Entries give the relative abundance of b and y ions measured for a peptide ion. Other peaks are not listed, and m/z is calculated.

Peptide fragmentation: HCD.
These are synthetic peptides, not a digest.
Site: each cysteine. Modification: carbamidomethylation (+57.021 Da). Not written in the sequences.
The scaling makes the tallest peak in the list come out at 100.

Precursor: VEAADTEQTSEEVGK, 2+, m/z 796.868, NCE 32
147.113 5 y1
204.134 36 y2
229.118 100 b2
300.155 54 b3
303.203 18 y3
371.193 6 b4
432.245 17 y4
486.219 6 b5
561.288 9 y5
587.267 2 b6
611.775 1 y11^2+
647.294 1 y12^2+
648.320 25 y6
682.812 1 y13^2+
716.310 2 b7
749.368 34 y7
877.426 22 y8
945.416 1 b9
1006.469 25 y9
1107.516 27 y10
1161.491 2 b11
1222.543 36 y11
1290.533 1 b12
1293.580 23 y12
1364.618 31 y13
1493.660 2 y14

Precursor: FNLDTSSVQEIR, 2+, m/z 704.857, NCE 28
175.119 9 y1
262.119 100 b2
288.203 10 y2
366.206 1 y6^2+
375.203 10 b3
409.722 1 y7^2+
417.246 6 y3
460.246 1 y8^2+
490.230 6 b4
517.759 1 y9^2+
545.304 10 y4
591.277 2 b5
631.323 1 y11^2+
644.373 5 y5
731.405 10 y6
765.341 1 b7
818.437 16 y7
864.410 1 b8
919.484 18 y8
992.468 1 b9
1034.511 25 y9
1121.511 1 b10
1147.595 17 y10
1234.595 1 b11
1261.638 1 y11

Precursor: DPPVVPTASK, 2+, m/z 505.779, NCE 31
147.113 3 y1
213.087 63 b2
234.145 7 y2
305.182 6 y3
310.140 15 b3
399.740 15 y8^2+
409.208 8 b4
448.266 10 y9^2+
503.282 100 y5
508.277 4 b5
602.351 31 y6
701.419 10 y7
798.472 59 y8

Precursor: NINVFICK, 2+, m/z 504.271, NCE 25
147.113 11 y1
228.134 29 b2
307.143 12 y2
342.177 8 b3
390.707 1 y6^2+
420.228 8 y3
441.246 4 b4
447.249 3 y7^2+
567.296 23 y4
588.314 1 b5
666.364 15 y5
701.398 1 b6
780.407 100 y6
893.491 2 y7

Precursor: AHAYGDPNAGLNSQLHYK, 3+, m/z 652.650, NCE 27
147.113 9 y1
209.103 100 b2
280.140 39 b3
310.176 24 y2
356.656 9 b7^2+
388.208 3 y6^2+
413.678 39 b8^2+
443.204 9 b4
445.230 16 y7^2+
447.235 28 y3
449.196 38 b9^2+
477.707 29 b10^2+
500.225 2 b5
501.772 11 y8^2+
530.283 26 y9^2+
534.249 5 b11^2+
560.319 14 y4
565.801 20 y10^2+
615.252 92 b6
622.823 3 y11^2+
634.786 5 b13^2+
671.349 96 y12^2+
688.378 11 y5
712.305 13 b7
728.863 6 y13^2+
757.373 13 y14^2+
775.410 39 y6
823.887 12 b16^2+
826.348 40 b8
838.905 29 y15^2+
874.424 87 y16^2+
889.453 94 y7
897.385 17 b9
905.419 5 b17^2+
954.406 58 b10
1002.537 22 y8
1059.558 65 y9
1067.490 12 b11
1130.595 18 y10
1244.638 2 y11
1341.691 5 y12

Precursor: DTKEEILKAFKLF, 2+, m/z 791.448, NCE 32
166.086 17 y1
217.082 10 b2
279.170 34 y2
345.177 16 b3
407.265 36 y3
474.219 44 b4
514.785 4 b9^2+
554.334 14 y4
603.262 39 b5
625.371 17 y5
652.366 58 b11^2+
683.411 30 y11^2+
708.909 100 b12^2+
716.346 34 b6
733.935 32 y12^2+
753.466 28 y6
829.430 22 b7
866.550 29 y7
957.525 10 b8
979.634 17 y8
1028.562 20 b9
1108.677 24 y9
1175.631 26 b10
1237.719 26 y10
1303.726 5 b11
1365.814 2 y11

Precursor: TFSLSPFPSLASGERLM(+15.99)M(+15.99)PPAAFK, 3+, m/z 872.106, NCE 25
147.113 1 y1
249.123 28 b2
294.181 2 y2
336.155 22 b3
365.218 1 y3
389.202 1 y7^2+
449.239 5 b4
519.262 3 y9^2+
536.271 13 b5
597.312 1 y10^2+
630.361 4 y6
633.324 1 b6
690.344 1 y12^2+
733.860 2 y13^2+
769.379 3 y14^2+
777.396 1 y7
780.393 1 b7
869.437 1 y16^2+
917.963 26 y17^2+
919.461 2 b17^2+
991.497 5 y18^2+
1040.024 100 y19^2+
1041.505 14 b19^2+
1083.540 37 y20^2+
1140.082 6 y21^2+
1183.598 20 y22^2+